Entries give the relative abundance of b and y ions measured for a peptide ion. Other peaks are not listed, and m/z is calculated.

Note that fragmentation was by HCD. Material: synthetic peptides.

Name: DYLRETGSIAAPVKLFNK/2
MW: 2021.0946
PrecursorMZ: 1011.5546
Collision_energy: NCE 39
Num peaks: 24
147.113 29 y1
261.156 75 y2
279.098 28 b2
392.182 7 b3
408.224 49 y3
518.259 6 b9++
521.308 42 y4
548.283 18 b4
553.777 15 b10++
589.296 6 b11++
637.822 3 b12++
677.325 10 b5
778.373 4 b6
807.946 27 b15++
835.394 7 b7
845.524 12 y7
916.561 3 y8
922.427 42 b8
1035.510 33 b9
1106.548 52 b10
1177.585 100 b11
1274.638 4 b12
1373.706 16 b13
1501.801 4 b14